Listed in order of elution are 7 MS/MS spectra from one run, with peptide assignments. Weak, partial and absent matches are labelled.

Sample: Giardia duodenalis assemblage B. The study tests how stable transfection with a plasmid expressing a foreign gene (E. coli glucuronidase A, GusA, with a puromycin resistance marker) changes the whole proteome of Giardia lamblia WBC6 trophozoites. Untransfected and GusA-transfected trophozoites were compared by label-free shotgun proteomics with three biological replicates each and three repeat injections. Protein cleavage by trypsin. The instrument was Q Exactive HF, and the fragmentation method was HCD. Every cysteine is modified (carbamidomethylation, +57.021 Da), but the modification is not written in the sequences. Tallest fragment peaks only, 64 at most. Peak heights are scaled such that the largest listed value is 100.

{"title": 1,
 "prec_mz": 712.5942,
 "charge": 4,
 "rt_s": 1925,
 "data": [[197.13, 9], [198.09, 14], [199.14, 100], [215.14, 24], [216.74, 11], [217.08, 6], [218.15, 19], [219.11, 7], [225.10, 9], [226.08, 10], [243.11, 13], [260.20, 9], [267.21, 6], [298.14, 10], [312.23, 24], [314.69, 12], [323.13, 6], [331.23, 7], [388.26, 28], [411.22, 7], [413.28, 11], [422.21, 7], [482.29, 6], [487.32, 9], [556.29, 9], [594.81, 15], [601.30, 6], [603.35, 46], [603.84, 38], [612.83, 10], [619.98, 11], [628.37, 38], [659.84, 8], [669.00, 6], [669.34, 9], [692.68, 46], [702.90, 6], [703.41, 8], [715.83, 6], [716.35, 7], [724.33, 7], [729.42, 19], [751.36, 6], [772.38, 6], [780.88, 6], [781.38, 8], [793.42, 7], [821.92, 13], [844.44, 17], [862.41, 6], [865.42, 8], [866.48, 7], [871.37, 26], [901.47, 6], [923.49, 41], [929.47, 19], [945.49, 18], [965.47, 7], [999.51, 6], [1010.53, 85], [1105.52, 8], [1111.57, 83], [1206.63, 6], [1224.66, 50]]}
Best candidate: QNPVTEVDKEHSTIYCTDTPAEIAK picked at isotope +1 (highly likely, 90%)
Observed mass: 2846.348 Da (M+1 peak) | Order not fixed by the main ion series: Q1-N2, P3-Y15, P20-E22, A24-K25
Assignments: 218.15 (y2+); 331.23 (y3+); 628.37 (y6+); 314.69 (y6++); 729.42 (y7+); 844.44 (y8+); 945.49 (y9+); 1105.52 (y10+); 243.11 (b2+); 225.10 (b2-H2O+); 226.08 (b2-NH3+); 323.13 (b3-NH3+); 422.21 (b4-NH3+); 751.36 (b7-NH3+); 780.88 (b14-H2O++); 781.38 (b14-NH3++)

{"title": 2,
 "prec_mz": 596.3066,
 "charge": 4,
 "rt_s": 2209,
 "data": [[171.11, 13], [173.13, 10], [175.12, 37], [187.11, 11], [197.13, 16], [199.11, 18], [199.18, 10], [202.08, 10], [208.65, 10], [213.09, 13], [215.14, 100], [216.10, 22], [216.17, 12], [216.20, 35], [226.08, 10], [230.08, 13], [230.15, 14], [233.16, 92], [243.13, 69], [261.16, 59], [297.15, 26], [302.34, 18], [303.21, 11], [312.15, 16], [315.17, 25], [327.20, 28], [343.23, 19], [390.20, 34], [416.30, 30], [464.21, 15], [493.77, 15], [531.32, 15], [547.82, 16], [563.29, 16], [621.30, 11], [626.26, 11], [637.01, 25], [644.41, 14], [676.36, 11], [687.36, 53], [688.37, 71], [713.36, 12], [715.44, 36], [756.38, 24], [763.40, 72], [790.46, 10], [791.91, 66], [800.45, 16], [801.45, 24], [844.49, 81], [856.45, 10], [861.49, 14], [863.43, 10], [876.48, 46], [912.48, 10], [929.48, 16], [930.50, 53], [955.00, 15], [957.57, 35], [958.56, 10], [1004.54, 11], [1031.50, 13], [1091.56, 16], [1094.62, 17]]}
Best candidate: LEN[+0.9840]DPTKPDFEHIEALDLKR picked at isotope +1 (more likely than not, 75%) or LENDPTKPDFEHIEALDLKR picked at isotope +2 (less likely, 15%)
Observed mass: 2381.197 Da (M+1 peak)
Assignments for the leading candidate: 175.12 (y1+); 303.21 (y2+); 416.30 (y3+); 208.65 (y3++); 531.32 (y4+); 644.41 (y5+); 715.44 (y6+); 844.49 (y7+); 957.57 (y8+); 1094.62 (y9+); 547.82 (y9++); 791.91 (y13++); 955.00 (y16++); 637.01 (y16+++); 243.13 (b2+); 215.14 (a2+); 327.20 (internal PTK); 626.26 (internal PDFEH)

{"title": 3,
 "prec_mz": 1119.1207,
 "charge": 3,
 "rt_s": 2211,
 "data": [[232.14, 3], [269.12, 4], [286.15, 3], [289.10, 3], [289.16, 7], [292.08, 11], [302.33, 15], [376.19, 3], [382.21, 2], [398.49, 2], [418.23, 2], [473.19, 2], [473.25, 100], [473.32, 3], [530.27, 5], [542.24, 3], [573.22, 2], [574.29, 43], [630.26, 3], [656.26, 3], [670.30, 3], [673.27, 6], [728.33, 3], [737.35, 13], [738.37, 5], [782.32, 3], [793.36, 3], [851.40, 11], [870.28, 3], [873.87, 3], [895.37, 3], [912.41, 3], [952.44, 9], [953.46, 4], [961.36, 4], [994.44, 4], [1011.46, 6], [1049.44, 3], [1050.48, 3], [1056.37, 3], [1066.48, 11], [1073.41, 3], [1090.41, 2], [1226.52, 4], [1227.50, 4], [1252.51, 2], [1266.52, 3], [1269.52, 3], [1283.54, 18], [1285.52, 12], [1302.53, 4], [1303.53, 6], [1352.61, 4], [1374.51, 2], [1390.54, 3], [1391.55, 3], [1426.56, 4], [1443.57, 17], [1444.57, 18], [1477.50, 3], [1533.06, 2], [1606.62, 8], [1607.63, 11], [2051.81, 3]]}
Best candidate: MCPNGLCQQNVSGNWYCGCNTNYTPSGGR picked at isotope +3 (about even, 60%) or MCPNGLCQQ[+0.9840]NVSGNWYCGCNTNYTPSGGR picked at isotope +2 (less likely, 20%) or MCPNGLCQQNVSGN[+0.9840]WYCGCNTNYTPSGGR picked at isotope +2 (less likely, 10%) or MCPNGLCQQN[+0.9840]VSGNWYCGCNTNYTPSGGR picked at isotope +2 (less likely, 5%)
Observed mass: 3354.340 Da (M+3 peak)
Assignments for the leading candidate: 232.14 (y2+); 289.16 (y3+); 376.19 (y4+); 473.25 (y5+); 574.29 (y6+); 737.35 (y7+); 851.40 (y8+); 952.44 (y9+); 1066.48 (y10+); 1226.52 (y11+); 1283.54 (y12+); 1443.57 (y13+); 1606.62 (y14+); 292.08 (b2+); 673.27 (b6+); 961.36 (b8+); 1302.53 (b11+); 1266.52 (y12-NH3+); 1426.56 (y13-NH3+); 656.26 (b6-NH3+); 1285.52 (b11-NH3+); 2051.81 (b17-H2O+); 269.12 (internal PNG); 289.10 (internal CQ); 382.21 (internal PNGL); 542.24 (internal PNGLC); 670.30 (internal PNGLCQ); 1303.53 (b11+ isotope); 1444.57 (y13+ isotope); 1607.63 (y14+ isotope)

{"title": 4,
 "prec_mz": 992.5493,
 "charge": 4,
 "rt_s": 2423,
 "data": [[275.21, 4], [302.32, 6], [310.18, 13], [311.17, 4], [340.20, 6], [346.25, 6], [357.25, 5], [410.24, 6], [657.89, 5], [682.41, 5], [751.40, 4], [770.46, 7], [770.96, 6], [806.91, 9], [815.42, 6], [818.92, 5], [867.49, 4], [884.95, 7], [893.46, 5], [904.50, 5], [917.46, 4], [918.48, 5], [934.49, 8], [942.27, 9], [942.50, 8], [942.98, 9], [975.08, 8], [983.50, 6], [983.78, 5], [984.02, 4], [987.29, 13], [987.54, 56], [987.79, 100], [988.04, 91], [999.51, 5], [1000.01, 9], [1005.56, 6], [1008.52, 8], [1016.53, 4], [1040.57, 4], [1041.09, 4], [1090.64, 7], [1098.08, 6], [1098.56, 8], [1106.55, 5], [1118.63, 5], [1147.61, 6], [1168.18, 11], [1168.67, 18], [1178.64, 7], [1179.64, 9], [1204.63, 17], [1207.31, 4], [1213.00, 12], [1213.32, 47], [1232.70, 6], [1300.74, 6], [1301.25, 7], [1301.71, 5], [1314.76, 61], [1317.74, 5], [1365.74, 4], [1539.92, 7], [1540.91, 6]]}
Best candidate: QAKPEEIQQAIQHQGVVMPVVNPKPVITTGSIAEAKK picked at isotope +3 (more likely than not, 65%) or QAKPEEIQQAIQHQGVVMPVVN[+0.9840]PKPVITTGSIAEAKK picked at isotope +2 (less likely, 25%)
Observed mass: 3966.168 Da (M+3 peak)
Assignments for the leading candidate: 275.21 (y2+); 346.25 (y3+); 904.50 (y9+); 1005.56 (y10+); 1118.63 (y11+); 1314.76 (y13+); 657.89 (y13++); 1539.92 (y15+); 770.46 (y15++); 975.08 (y19++); 1168.18 (y23++); 1300.74 (y25++); 867.49 (y25+++); 1213.00 (y34+++); 751.40 (b13++); 815.42 (b14++); 893.46 (b16++); 1008.52 (b18++); 310.18 (b3-H2O+); 311.17 (b3-NH3+); 1106.55 (b10-NH3+); 806.91 (b14-NH3++); 884.95 (b16-NH3++); 934.49 (b17-NH3++); 999.51 (b18-H2O++); 1000.01 (b18-NH3++); 1098.08 (b20-NH3++); 1147.61 (b21-NH3++); 1204.63 (b22-NH3++); 1365.74 (b25-NH3++); 987.29 (prec-H2O++++); 987.54 (prec-NH3++++); 340.20 (internal NPK); 410.24 (internal PVVN); 987.79 (prec-NH3++++ isotope); 988.04 (prec-NH3++++ 2nd isotope); 1213.32 (y34+++ isotope)

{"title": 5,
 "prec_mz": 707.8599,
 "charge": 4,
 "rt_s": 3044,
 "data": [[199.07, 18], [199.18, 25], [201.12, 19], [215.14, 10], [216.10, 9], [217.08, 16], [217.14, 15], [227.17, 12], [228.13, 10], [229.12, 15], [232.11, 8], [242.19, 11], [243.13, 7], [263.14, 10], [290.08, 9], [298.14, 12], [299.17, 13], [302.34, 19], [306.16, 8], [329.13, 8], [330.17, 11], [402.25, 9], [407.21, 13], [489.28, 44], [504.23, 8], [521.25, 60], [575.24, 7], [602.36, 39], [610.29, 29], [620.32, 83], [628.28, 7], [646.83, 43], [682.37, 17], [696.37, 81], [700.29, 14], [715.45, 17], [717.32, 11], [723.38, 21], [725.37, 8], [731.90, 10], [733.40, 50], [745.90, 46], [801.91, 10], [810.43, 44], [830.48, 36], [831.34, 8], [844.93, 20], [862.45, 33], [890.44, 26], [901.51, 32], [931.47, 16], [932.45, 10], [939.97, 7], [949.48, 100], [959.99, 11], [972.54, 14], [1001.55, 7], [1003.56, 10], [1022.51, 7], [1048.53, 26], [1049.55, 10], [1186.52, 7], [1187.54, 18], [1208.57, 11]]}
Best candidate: LKQVINHTGEGDVVECVSELVNTMR picked at isotope +1 (almost certain, 99%)
Observed mass: 2827.410 Da (M+1 peak) | Order not fixed by the main ion series: L1-K2, Q3-D12, M24-R25
Assignments: 306.16 (y2+); 407.21 (y3+); 521.25 (y4+); 620.32 (y5+); 733.40 (y6+); 862.45 (y7+); 949.48 (y8+); 1208.57 (y10+); 242.19 (b2+); 646.83 (b12++); 696.37 (b13++); 745.90 (b14++); 810.43 (b15++); 890.44 (b16++); 939.97 (b17++); 504.23 (y4-NH3+); 931.47 (y8-H2O+); 932.45 (y8-NH3+); 801.91 (b15-NH3++); 199.07 (internal SE-H2O); 201.12 (internal VE-CO); 215.14 (internal EL-CO); 216.10 (internal NT); 217.08 (internal SE); 228.13 (internal QV); 229.12 (internal VE); 243.13 (internal EL); 290.08 (internal EC); 330.17 (internal SEL)

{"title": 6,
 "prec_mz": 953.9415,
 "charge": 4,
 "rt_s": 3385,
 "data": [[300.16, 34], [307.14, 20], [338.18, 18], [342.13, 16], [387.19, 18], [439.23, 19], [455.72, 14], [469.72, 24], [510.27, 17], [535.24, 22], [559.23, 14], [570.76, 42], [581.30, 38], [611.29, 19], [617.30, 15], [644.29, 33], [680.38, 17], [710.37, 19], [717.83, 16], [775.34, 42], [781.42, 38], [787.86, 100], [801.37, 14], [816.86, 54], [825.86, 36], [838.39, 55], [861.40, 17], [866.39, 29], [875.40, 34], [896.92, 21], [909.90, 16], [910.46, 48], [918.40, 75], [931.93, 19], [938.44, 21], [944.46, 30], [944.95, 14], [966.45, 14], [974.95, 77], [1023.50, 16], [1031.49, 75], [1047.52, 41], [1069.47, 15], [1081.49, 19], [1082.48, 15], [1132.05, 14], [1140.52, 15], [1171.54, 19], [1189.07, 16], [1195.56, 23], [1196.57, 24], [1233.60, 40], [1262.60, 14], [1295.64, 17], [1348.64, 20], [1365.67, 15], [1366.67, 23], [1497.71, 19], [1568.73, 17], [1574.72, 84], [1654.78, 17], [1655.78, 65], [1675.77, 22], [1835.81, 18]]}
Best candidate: DALSGKNDHMAFFDTVILCTPEDWHETVAAYTR picked at isotope +2 (almost certain, 99%)
Observed mass: 3811.737 Da (M+2 peak) | Order not fixed by the main ion series: D1-L3, G5-D8, P21-E22, Y31-R33
Assignments: 439.23 (y3+); 510.27 (y4+); 581.30 (y5+); 680.38 (y6+); 781.42 (y7+); 910.46 (y8+); 1047.52 (y9+); 1233.60 (y10+); 617.30 (y10++); 1348.64 (y11+); 1574.72 (y13+); 787.86 (y13++); 1675.77 (y14+); 838.39 (y14++); 1835.81 (y15+); 918.40 (y15++); 974.95 (y16++); 1031.49 (y17++); 1189.07 (y20++); 1262.60 (y21++); 300.16 (b3+); 387.19 (b4+); 801.37 (b8+); 938.44 (b9+); 469.72 (b9++); 1069.47 (b10+); 535.24 (b10++); 1140.52 (b11+); 570.76 (b11++); 644.29 (b12++); 717.83 (b13++); 775.34 (b14++); 825.86 (b15++); 875.40 (b16++); 931.93 (b17++); 909.90 (y15-NH3++); 816.86 (b15-H2O++); 866.39 (b16-H2O++); 342.13 (internal PED)

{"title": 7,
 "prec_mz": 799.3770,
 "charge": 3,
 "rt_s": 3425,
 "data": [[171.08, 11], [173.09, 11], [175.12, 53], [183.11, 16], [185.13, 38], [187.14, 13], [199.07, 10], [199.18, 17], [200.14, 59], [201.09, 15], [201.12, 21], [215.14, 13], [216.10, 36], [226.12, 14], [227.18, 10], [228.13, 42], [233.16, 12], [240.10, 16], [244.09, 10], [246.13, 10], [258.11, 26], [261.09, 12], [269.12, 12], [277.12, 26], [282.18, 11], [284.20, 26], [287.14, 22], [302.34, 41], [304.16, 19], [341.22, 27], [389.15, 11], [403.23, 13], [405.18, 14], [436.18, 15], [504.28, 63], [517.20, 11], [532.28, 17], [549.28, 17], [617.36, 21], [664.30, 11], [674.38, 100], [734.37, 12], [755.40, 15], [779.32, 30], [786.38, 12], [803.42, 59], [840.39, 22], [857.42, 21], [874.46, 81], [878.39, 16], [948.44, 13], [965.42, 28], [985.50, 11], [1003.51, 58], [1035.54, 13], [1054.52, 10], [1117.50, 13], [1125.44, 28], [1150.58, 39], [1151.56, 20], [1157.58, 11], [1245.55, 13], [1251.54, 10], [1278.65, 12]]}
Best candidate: NLLGMQEAMEQFEAEGITVER picked at isotope +1 (highly likely, 90%) or NLLGMQEAMEQ[+0.9840]FEAEGITVER (less likely, 5%)
Observed mass: 2395.109 Da (M+1 peak) | Order not fixed by the main ion series: N1-L2, G4-E7, M9-E10
Assignments for the leading candidate: 175.12 (y1+); 304.16 (y2+); 403.23 (y3+); 504.28 (y4+); 617.36 (y5+); 674.38 (y6+); 803.42 (y7+); 874.46 (y8+); 1003.51 (y9+); 228.13 (b2+); 341.22 (b3+); 786.38 (b7+); 857.42 (b8+); 1117.50 (b10+); 1245.55 (b11+); 287.14 (y2-NH3+); 985.50 (y9-H2O+); 840.39 (b8-NH3+); 200.14 (a2+); 173.09 (internal EA-CO); 183.11 (internal TV-H2O); 187.14 (internal IT-CO); 199.18 (internal LL-CO); 201.09 (internal EA); 201.12 (internal TV); 215.14 (internal IT); 227.18 (internal LL); 240.10 (internal QE-H2O); 258.11 (internal QE); 261.09 (internal ME); 277.12 (internal FE); 284.20 (internal LLG); 389.15 (internal MQE); 405.18 (internal EQF)